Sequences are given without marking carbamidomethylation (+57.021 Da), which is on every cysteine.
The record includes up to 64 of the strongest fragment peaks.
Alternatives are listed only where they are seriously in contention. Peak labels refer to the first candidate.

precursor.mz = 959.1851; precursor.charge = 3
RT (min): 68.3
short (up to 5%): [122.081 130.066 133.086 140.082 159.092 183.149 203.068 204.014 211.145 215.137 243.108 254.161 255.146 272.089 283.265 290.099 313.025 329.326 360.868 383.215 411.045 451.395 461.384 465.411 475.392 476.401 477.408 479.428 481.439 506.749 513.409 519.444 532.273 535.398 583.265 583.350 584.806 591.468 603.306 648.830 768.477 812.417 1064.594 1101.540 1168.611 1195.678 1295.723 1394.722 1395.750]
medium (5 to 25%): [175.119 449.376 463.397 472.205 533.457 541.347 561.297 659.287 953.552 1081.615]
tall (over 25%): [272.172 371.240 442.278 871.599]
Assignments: 159.09 = Imm-W, 175.12 = y(1), 183.15 = a(2), 211.15 = b(2), 243.11 = int. NQ, 254.16 = y(2)-18, 255.15 = y(2)-17, 272.17 = y(2), 371.24 = y(3), 442.28 = y(4), 541.35 = y(5), 583.35 = b(6), 768.48 = y(7), 812.42 = b(8), 953.55 = y(9), 1064.59 = y(10)-17, 1081.62 = y(10), 1394.72 = b(13)
Putative peptide: PITGTINDLNQQVWTLQGQNLVAVPR - 0.99
Modifications: none
Calculated monoisotopic mass: 2874.5352 Da
Mass error: -0.6 ppm
Matched intensity: 61%
Protein: Interleukin-36 gamma (IL36G, Q9NZH8)
Location: 22-47

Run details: The material is from Homo sapiens. Cleaved with trypsin. Fragmentation type: HCD.